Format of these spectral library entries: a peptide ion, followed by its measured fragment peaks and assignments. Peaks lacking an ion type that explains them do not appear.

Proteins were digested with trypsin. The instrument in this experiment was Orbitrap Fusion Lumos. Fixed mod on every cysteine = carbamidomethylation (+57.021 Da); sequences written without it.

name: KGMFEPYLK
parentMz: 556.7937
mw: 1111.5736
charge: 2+
mass,INTENSITY,label
101.107,58,a1
104.052,32,immonium M
120.081,53,immonium F
129.102,773,y1-H2O
130.086,258,y1-NH3
136.076,202,immonium Y
147.113,478,y1
169.097,62,b2-NH3
186.123,64,b2
233.128,74,int PY-CO
242.187,45,y2-H2O
249.159,117,int YL-CO
260.197,291,y2
261.123,140,int PY
277.118,46,int FE
277.153,72,int YL
300.137,46,b3-NH3
317.164,56,b3
336.139,51,int GMF
374.209,133,int PYL
423.260,55,y3
464.232,56,b4
465.182,35,int GMFE
520.312,782,y4
547.788,30,precursor-H2O^2+
575.262,30,b5-H2O
576.248,83,b5-NH3
593.273,404,b5
631.344,93,y5-H2O
649.357,82,y5
690.328,143,b6
796.425,263,y6
825.392,88,a7
836.363,150,b7-NH3
853.389,590,b7
927.463,188,y7
938.479,85,a8
949.450,31,b8-NH3
966.475,287,b8
984.484,999,y8
Confidence: almost certain

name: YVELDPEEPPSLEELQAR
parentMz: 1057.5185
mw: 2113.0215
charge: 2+
mass,INTENSITY,label
136.075,107,immonium Y
175.119,24,y1
199.107,22,int PE-CO
201.123,12,int SL
215.139,18,int EL-CO
225.123,39,int EL-H2O
227.103,73,int PE
229.118,41,int VE
235.144,267,a2
243.134,11,int EL
246.156,15,y2
259.092,13,int EE
263.139,200,b2
340.149,74,int ELD-H2O
342.128,26,int DPE
356.144,102,int PEE
358.160,50,int ELD
374.216,18,y3
392.181,140,b3
457.227,13,int VELD
477.270,15,a4
487.295,43,y4
505.264,12,b4
521.778,23,y9^2+
524.267,12,int PPSLE
616.339,40,y5
620.291,27,b5
653.312,21,int PPSLEE
745.376,30,y6
858.471,22,y7
945.497,43,y8
1042.550,124,y9
1122.584,79,y10-NH3
1139.603,999,y10
1250.638,35,y11-H2O
1268.645,89,y11
1397.699,22,y12
1476.735,12,y13-H2O
1477.712,17,y13-NH3
1494.740,521,y13
1609.764,33,y14
Confidence: almost certain

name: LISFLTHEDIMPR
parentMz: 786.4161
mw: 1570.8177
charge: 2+
mass,INTENSITY,label
110.071,48,immonium H
120.080,70,immonium F
175.119,57,y1
187.144,210,int LT-CO
199.180,435,a2
201.123,68,int IS
207.113,110,int SF-CO
215.139,209,int LT
227.175,229,b2
229.118,78,int DI
235.107,112,int SF
239.114,49,int TH
255.145,122,y2-NH3
272.171,207,y2
296.196,143,b3-H2O
314.207,187,b3
330.180,64,int ISF-H2O
348.192,117,int ISF
382.133,39,int HED
403.212,106,y3
433.283,44,a4
443.261,114,b4-H2O
461.274,78,b4
516.296,420,y4
556.275,72,y9^2+
631.320,184,y5
664.322,41,y11-H2O^2+
760.364,336,y6
897.423,858,y7
998.470,999,y8
1056.532,48,b9
1111.553,410,y9
1258.623,263,y10
1345.653,915,y11
Confidence: almost certain

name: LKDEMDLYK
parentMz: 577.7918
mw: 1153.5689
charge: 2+
mass,INTENSITY,label
129.102,999,y1-H2O
130.086,74,y1-NH3
136.075,102,immonium Y
147.113,139,y1
217.081,13,int DE-CO
225.159,34,b2-NH3
242.186,67,b2
244.129,15,int KD
245.076,60,int DE
247.074,11,int MD
292.165,19,y2-H2O
310.175,192,y2
357.213,50,b3
358.104,12,int DEM-H2O
360.160,28,int MDL
376.116,38,int DEM
423.259,118,y3
489.202,13,int EMDL
491.142,173,int DEMD
538.288,60,y4
669.329,80,y5
732.323,80,b6
780.354,16,y6-H2O
798.369,136,y6
845.406,35,b7
895.385,45,y7-H2O
896.375,33,y7-NH3
913.395,822,y7
1008.474,18,b8
1024.463,122,y8-NH3
1041.490,473,y8
Confidence: almost certain